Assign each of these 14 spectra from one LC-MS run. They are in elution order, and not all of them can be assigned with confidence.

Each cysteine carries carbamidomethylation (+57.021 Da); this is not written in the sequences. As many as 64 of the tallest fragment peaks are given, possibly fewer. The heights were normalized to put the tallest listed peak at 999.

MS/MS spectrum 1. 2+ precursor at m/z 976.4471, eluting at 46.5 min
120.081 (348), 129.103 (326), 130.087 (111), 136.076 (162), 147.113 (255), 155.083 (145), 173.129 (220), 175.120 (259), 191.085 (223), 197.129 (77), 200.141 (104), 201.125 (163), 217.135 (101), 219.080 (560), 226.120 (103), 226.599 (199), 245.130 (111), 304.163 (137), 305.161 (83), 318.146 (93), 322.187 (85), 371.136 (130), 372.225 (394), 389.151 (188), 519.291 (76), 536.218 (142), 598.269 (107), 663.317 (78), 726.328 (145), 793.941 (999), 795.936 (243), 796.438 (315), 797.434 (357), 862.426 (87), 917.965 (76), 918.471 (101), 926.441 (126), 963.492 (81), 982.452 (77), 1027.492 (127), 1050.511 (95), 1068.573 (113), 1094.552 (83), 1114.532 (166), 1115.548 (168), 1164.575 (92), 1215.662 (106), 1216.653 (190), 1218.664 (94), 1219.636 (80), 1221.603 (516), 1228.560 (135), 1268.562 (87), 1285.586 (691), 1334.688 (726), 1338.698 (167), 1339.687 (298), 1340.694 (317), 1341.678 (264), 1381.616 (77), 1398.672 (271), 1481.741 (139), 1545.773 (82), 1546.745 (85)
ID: M(ox)ASTFIGNSTSIQEM(ox)FR [secure]
Cleavages seen: 11 of 16
Precursor neutral mass: 1950.880 Da
Ions assigned:
175.12,y1
322.19,y2
598.27,y4
726.33,y5
926.44,y7
1027.49,y8
1114.53,y9
1228.56,y10
1285.59,y11
1398.67,y12
219.08,b2
305.16,y2-NH3
963.49,y8-CH4SO
1164.58,y10-CH4SO
1268.56,y11-NH3
1481.74,y13-CH4SO
155.08,b2-CH4SO
389.15,b4-H2O
536.22,b5-H2O
191.09,a2
120.08,imm(F)

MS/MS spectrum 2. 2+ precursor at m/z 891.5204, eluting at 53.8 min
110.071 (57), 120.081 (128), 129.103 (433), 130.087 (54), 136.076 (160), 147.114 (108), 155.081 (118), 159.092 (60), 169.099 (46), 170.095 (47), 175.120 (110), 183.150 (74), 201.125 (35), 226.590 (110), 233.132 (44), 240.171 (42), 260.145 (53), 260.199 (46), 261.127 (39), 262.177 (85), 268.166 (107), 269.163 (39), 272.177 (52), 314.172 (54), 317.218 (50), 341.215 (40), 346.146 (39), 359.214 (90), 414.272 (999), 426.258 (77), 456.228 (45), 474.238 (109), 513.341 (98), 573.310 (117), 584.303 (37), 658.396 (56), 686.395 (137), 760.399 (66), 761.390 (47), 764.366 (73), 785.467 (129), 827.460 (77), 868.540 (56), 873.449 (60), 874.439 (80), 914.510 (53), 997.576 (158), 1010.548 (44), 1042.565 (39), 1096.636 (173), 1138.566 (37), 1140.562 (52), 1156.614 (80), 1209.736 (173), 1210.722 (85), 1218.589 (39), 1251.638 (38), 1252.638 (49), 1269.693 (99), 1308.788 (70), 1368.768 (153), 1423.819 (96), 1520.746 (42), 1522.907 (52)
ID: KMVDVLVEQNIVPGIK [secure]
Cleavages seen: 15 of 15
Precursor neutral mass: 1781.026 Da
Ions assigned:
147.11,y1
260.20,y2
317.22,y3
414.27,y4
513.34,y5
868.54,y8
997.58,y9
1096.64,y10
1209.74,y11
1308.79,y12
1423.82,y13
1522.91,y14
827.46,y15^2
260.15,b2
359.21,b3
474.24,b4
573.31,b5
686.40,b6
785.47,b7
914.51,b8
1042.57,b9
1156.61,b10
1269.69,b11
1368.77,b12
129.10,y1-H2O
130.09,y1-NH3
426.26,y8-NH3^2
456.23,b4-H2O
658.40,a6
155.08,int(PG)
268.17,int(PGI)
314.17,int(VDV)
346.15,int(MVD)

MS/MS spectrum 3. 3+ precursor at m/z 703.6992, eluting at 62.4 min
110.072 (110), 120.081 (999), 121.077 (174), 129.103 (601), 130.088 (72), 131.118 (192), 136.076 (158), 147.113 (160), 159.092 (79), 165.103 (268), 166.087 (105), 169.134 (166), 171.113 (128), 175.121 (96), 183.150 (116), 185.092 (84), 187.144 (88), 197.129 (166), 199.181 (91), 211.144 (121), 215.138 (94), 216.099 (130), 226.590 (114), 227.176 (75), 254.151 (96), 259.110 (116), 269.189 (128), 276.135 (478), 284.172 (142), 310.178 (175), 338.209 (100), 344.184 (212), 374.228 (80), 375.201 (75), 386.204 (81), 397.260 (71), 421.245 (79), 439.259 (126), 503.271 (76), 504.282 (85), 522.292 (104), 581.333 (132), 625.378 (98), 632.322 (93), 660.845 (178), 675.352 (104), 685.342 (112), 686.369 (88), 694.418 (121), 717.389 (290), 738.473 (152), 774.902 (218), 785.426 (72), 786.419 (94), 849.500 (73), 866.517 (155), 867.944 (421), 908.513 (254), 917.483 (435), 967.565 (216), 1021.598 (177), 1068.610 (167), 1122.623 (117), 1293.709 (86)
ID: FQVWDLGGQTSIRPYWR [probable]
Cleavages seen: 6 of 16
Precursor neutral mass: 2108.076 Da
Ions assigned:
175.12,y1
660.85,y11^2
717.39,y12^2
774.90,y13^2
867.94,y14^2
917.48,y15^2
276.14,b2
375.20,b3
259.11,b2-NH3
120.08,imm(F)
136.08,imm(Y)
159.09,imm(W)
Probable second peptide in the scan: LGSQLDVLASIKY, 2+, precursor 703.90. Ions: b2 171.11, y2 310.18, b4 386.20, y5 581.33, y6 694.42, y8 908.51, y9 1021.60, y12 1293.71

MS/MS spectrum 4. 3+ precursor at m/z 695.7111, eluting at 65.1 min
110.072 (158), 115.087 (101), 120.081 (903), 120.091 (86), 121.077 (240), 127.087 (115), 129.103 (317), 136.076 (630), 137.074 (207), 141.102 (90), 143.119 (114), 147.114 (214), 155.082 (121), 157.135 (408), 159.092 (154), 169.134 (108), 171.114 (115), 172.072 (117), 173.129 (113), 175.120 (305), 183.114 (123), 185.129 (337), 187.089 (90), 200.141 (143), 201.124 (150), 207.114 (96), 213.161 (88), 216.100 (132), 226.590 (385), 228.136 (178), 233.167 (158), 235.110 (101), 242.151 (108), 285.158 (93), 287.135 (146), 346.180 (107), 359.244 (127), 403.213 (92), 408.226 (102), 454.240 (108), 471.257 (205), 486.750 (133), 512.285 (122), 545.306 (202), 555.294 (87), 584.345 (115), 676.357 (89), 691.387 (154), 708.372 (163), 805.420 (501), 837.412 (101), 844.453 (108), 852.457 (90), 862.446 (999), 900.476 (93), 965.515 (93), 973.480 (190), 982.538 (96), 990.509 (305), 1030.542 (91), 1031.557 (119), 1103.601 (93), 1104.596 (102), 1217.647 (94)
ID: ALTNAIGNLNLQGPYADALR [secure]
Cleavages seen: 13 of 19
Precursor neutral mass: 2084.111 Da
Ions assigned:
175.12,y1
359.24,y3
545.31,y5
708.37,y6
805.42,y7
403.21,y7^2
862.45,y8
990.51,y9
1103.60,y10
1217.65,y11
900.48,y17^2
185.13,b2
471.26,b5
584.35,b6
982.54,b10
346.18,y6-NH3^2
973.48,y9-NH3
486.75,y9-H2O^2
454.24,b5-NH3
965.52,b10-NH3
157.14,a2
127.09,int(GP-CO)
143.12,int(IG-CO)
155.08,int(GP)
171.11,int(IG)
172.07,int(GN)
200.14,int(NL-CO)
207.11,int(YA-CO)
216.10,int(TN)
228.14,int(NL)
235.11,int(YA)
242.15,int(LQ)
285.16,int(IGN)
287.14,int(TNA)
136.08,imm(Y)
1104.60,y10 M+1

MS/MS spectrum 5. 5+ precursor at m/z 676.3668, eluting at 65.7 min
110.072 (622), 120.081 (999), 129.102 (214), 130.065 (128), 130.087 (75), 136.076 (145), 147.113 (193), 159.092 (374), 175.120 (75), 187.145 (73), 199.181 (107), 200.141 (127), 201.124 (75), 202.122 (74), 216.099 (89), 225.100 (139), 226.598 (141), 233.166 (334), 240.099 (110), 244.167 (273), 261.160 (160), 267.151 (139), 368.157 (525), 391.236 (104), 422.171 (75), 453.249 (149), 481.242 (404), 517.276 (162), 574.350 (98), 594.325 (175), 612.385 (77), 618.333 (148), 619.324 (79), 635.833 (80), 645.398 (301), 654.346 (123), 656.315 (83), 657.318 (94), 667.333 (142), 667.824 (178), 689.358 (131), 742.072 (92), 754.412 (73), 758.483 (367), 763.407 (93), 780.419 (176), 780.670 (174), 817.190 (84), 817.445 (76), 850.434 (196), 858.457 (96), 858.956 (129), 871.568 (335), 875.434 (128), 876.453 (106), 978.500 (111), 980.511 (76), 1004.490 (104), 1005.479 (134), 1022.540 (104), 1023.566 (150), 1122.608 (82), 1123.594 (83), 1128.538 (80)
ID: IFSHMKPNSILGLSHGFLLGHLQSSGLDFPK [probable]
Cleavages seen: 9 of 30
Precursor neutral mass: 3376.798 Da
Ions assigned:
147.11,y1
244.17,y2
391.24,y3
763.41,y7
850.43,y8
978.50,y9
858.46,y16^2
618.33,y17^3
261.16,b2
129.10,y1-H2O
130.09,y1-NH3
481.24,y9-NH3^2
654.35,b12-H2O^2
754.41,b14-H2O^2
233.17,a2
110.07,imm(H)
120.08,imm(F)
858.96,y16^2 M+1

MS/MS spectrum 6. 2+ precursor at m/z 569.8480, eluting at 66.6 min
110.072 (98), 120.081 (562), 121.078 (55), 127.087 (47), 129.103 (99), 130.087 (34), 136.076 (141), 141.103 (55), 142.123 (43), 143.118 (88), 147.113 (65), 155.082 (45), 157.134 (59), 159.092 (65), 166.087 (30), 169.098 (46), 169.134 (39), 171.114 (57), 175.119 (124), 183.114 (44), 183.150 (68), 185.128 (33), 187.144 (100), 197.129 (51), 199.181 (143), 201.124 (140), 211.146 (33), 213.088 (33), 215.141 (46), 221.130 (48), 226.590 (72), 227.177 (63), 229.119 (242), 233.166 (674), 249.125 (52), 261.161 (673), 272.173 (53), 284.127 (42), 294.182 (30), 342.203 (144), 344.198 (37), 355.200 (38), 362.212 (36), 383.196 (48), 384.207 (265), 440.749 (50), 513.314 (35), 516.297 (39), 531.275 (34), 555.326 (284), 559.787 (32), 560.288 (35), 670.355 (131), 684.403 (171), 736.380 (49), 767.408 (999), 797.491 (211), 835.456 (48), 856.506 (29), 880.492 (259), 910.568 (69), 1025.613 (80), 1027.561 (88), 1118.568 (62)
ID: LDILDPALLR [secure]
Cleavages seen: 4 of 9
Precursor neutral mass: 1137.681 Da
Ions assigned:
175.12,y1
684.40,y6
797.49,y7
910.57,y8
229.12,b2
342.20,b3
201.12,a2

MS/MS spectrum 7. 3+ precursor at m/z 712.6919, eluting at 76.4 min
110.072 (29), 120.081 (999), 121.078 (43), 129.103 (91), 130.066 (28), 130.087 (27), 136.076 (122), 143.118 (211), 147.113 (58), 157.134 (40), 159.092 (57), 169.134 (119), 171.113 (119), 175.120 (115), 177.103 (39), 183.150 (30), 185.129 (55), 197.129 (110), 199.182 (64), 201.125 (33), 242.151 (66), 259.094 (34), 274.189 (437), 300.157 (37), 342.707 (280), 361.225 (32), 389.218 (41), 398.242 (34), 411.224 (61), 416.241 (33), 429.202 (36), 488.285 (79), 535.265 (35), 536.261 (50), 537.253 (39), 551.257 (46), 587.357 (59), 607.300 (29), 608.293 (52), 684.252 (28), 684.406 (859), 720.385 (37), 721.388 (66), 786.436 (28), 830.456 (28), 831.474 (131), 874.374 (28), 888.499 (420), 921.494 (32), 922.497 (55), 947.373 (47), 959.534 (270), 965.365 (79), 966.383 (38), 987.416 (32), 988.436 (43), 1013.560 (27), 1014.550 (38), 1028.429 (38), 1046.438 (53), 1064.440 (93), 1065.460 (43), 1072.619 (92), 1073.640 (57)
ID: GLEECMSTGVLAGFPVVDVR [secure]
Cleavages seen: 14 of 19
Precursor neutral mass: 2135.054 Da
Ions assigned:
175.12,y1
274.19,y2
389.22,y3
488.29,y4
587.36,y5
684.41,y6
342.71,y6^2
831.47,y7
416.24,y7^2
888.50,y8
959.53,y9
1072.62,y10
171.11,b2
300.16,b3
429.20,b4
965.37,b9
1064.44,b10
947.37,b9-H2O
1046.44,b10-H2O
143.12,a2
157.13,int(LA-CO)
169.13,int(PV-CO)
185.13,int(LA)
197.13,int(PV)
242.15,int(LAG)
259.09,int(EE)
411.22,int(PVVD)
120.08,imm(F)

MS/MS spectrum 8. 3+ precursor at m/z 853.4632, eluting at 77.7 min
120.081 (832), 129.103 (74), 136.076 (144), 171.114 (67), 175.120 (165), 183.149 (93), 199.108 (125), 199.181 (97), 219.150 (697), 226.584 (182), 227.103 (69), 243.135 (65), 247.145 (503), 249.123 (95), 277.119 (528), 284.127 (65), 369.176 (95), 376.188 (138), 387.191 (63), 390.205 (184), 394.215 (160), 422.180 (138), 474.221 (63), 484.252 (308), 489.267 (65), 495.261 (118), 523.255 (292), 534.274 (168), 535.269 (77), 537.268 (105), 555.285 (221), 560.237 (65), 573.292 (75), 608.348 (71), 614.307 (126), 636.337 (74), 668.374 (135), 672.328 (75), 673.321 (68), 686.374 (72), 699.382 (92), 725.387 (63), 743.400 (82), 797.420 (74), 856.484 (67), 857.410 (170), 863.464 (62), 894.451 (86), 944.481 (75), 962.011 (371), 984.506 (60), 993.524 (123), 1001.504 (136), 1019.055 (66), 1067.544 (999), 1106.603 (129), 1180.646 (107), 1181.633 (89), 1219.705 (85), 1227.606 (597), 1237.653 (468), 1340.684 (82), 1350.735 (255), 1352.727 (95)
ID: FVFELPTSTSVLGLPIGQHISCR [secure]
Cleavages seen: 13 of 22
Precursor neutral mass: 2557.368 Da
Ions assigned:
175.12,y1
422.18,y3
535.27,y4
672.33,y5
857.41,y7
1067.54,y9
534.27,y9^2
1180.65,y10
1237.65,y11
1350.74,y12
962.01,y18^2
247.15,b2
394.22,b3
523.26,b4
636.34,b5
219.15,a2
495.26,a4
608.35,a5
171.11,int(LG)
199.11,int(PT)
243.14,int(EL)
249.12,int(FE-CO)
277.12,int(FE)
376.19,int(VFE)
387.19,int(PTST)
390.21,int(FEL)
474.22,int(PTSTS)
573.29,int(PTSTSV)
120.08,imm(F)

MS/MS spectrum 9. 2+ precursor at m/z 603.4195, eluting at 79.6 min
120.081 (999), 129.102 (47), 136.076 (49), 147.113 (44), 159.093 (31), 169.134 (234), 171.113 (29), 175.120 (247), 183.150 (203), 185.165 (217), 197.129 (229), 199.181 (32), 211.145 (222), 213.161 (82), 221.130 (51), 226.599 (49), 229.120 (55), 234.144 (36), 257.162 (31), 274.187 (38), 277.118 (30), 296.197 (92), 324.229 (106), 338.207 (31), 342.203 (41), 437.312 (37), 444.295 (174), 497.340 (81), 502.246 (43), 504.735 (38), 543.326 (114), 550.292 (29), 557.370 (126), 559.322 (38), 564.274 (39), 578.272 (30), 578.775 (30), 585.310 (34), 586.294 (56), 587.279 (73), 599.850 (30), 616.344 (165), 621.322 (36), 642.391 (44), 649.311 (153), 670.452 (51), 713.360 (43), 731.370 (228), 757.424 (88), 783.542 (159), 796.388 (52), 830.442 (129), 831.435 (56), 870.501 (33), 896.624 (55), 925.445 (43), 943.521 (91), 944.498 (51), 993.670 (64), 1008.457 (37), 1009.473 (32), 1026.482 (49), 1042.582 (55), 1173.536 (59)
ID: VLPLIIPILSK [secure]
Cleavages seen: 7 of 10
Precursor neutral mass: 1204.824 Da
Ions assigned:
147.11,y1
234.14,y2
557.37,y5
670.45,y6
783.54,y7
896.62,y8
993.67,y9
497.34,y9^2
213.16,b2
129.10,y1-H2O
185.17,a2

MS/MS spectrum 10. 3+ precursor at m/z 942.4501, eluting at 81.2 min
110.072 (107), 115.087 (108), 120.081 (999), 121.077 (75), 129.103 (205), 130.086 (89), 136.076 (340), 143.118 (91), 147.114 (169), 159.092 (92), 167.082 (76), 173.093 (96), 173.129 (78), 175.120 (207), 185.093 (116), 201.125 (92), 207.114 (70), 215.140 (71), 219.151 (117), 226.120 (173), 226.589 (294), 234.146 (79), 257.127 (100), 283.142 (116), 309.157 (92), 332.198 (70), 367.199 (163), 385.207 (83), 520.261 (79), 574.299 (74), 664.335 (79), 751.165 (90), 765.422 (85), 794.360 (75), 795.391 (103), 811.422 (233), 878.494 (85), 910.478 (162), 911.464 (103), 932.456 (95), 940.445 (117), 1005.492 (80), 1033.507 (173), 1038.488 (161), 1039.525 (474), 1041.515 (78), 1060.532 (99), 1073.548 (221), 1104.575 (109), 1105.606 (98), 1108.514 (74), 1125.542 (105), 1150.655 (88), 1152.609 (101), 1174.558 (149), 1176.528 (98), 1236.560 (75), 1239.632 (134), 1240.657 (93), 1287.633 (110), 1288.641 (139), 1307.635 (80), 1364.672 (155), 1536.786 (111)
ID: FSQMFHLM(ox)PTPQGSFYVFNDIFR [uncertain]; or FSQM(ox)FHLMPTPQGSFYVFNDIFR [uncertain]
Precursor neutral mass: 2824.328 Da
Ions assigned under the best match:
175.12,y1
664.34,y5
811.42,y6
910.48,y7
1073.55,y8
1307.64,y10
1364.67,y11
795.39,y13^2
1236.56,b10
794.36,b14-H2O^2
207.11,a2
283.14,int(PQG)
110.07,imm(H)
120.08,imm(F)
136.08,imm(Y)

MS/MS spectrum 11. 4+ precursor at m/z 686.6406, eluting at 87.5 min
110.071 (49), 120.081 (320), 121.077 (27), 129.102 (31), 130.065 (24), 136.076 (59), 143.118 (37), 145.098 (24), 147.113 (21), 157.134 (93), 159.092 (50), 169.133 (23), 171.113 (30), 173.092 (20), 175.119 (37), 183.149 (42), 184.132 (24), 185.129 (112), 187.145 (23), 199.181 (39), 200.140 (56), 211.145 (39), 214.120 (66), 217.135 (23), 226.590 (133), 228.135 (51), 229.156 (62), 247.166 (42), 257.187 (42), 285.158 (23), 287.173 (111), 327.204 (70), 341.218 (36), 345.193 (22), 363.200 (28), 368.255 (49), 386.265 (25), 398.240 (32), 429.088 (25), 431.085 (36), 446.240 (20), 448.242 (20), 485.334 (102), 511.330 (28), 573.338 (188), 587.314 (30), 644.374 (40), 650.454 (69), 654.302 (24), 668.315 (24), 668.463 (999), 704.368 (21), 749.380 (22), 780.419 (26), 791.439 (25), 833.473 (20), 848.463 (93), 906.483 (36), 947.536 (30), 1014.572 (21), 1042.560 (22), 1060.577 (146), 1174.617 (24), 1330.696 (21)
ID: LAVNLIPFPRLHFFMVGFAPLTSR [secure]
Cleavages seen: 11 of 23
Precursor neutral mass: 2742.533 Da
Ions assigned:
175.12,y1
363.20,y3
573.34,y5
287.17,y5^2
644.37,y6
791.44,y7
848.46,y8
947.54,y9
1060.58,y18^2
185.13,b2
398.24,b4
511.33,b5
345.19,y3-H2O
157.13,a2
285.16,int(AVN)
327.20,int(VNL)
341.22,int(NLI)
110.07,imm(H)
120.08,imm(F)

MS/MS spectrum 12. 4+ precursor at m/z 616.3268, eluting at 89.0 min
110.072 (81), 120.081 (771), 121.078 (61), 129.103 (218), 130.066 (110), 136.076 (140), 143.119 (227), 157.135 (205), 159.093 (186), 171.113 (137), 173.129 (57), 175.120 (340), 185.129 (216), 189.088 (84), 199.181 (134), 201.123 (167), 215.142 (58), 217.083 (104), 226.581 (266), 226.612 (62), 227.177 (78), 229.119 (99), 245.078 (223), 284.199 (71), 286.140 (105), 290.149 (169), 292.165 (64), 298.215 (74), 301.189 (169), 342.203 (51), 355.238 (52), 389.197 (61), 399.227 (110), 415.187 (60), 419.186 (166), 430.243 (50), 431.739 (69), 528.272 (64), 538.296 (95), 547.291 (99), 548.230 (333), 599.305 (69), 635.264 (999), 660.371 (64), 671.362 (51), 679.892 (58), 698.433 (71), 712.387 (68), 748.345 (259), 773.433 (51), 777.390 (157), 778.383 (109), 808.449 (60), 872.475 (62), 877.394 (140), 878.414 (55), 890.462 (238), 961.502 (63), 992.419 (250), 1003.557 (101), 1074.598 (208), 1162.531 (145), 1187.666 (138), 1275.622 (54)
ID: YKELQDIIAILGLDELSEEDR [secure]
Cleavages seen: 15 of 20
Precursor neutral mass: 2461.278 Da
Ions assigned:
175.12,y1
290.15,y2
419.19,y3
548.23,y4
635.26,y5
748.35,y6
877.39,y7
992.42,y8
1162.53,y10
1275.62,y11
292.17,b2
777.39,b6
389.20,b6^2
890.46,b7
1003.56,b8
1074.60,b9
1187.67,b10
778.38,y14-NH3^2
143.12,int(LG-CO)
157.14,int(IA-CO)
171.11,int(LG)
173.13,int(LS-CO)
185.13,int(IA)
189.09,int(SE-CO)
199.18,int(II-CO)
201.12,int(LS)
217.08,int(SE)
227.18,int(II)
229.12,int(DI)
245.08,int(DE)
284.20,int(ILG)
286.14,int(GLD)
298.22,int(IIA)
342.20,int(DII)
355.24,int(AILG)
399.23,int(LGLD)
415.19,int(GLDE)
136.08,imm(Y)

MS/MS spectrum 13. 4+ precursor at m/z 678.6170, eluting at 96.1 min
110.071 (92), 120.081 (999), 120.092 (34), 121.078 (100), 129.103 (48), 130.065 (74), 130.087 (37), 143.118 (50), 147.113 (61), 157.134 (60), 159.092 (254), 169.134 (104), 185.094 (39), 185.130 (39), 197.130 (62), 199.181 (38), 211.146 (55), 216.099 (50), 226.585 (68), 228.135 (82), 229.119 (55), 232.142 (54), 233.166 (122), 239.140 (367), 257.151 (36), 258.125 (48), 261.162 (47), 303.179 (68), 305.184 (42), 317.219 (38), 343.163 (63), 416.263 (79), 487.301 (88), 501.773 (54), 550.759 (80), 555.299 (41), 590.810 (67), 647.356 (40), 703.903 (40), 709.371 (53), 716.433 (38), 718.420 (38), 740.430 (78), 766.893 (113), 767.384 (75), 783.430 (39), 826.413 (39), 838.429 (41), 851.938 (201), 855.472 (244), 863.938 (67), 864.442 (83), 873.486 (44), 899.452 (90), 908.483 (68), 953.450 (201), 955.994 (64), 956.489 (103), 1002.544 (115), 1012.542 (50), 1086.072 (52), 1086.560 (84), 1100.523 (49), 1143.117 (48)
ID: ELQDIIAILGLDELSEEDRLTVAR [uncertain]
Precursor neutral mass: 2710.439 Da
Ions assigned:
709.37,y12^2
766.89,y13^2
851.94,y15^2
908.48,y16^2
783.43,b7

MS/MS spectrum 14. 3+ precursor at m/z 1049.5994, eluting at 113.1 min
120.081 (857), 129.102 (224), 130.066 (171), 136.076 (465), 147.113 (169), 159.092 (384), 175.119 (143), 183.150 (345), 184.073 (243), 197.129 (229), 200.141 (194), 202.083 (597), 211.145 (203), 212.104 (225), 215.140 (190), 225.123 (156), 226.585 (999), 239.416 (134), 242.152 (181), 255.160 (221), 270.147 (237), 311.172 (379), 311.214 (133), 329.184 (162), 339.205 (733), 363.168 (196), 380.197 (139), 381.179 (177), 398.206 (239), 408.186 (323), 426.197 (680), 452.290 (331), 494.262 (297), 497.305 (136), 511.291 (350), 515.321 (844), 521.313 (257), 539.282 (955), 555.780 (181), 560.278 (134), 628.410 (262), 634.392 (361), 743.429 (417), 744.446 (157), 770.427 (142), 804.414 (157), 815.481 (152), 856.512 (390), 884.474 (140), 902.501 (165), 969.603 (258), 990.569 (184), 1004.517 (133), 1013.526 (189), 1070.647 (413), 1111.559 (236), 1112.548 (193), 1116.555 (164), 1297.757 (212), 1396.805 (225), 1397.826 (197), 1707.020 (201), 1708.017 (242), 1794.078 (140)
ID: (pyro)-QISNIPIQLSIYSPNVVNLTLIDLPGLTK [probable]
Cleavages seen: 13 of 28
Precursor neutral mass: 3145.776 Da
Ions assigned:
147.11,y1
515.32,y5
628.41,y6
743.43,y7
856.51,y8
969.60,y9
1070.65,y10
1297.76,y12
1707.02,y16
225.12,b2
426.20,b4
539.28,b5
990.57,b9
129.10,y1-H2O
497.31,y5-H2O
408.19,b4-H2O
197.13,a2
398.21,a4
511.29,a5
311.17,int(PNV)
329.18,int(QLS)
339.21,int(PIQ)
452.29,int(IPIQ)
136.08,imm(Y)
1708.02,y16 M+1

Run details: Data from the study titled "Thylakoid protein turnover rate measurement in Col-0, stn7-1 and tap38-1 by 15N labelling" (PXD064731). The sample is from Arabidopsis thaliana. Sample conditions: strain: Col-0; genotype: wild type; treatment: 15N metabolic labelling. Proteins were digested with trypsin. The measurements used Orbitrap Exploris 240 as the mass spectrometer and HCD for fragmentation.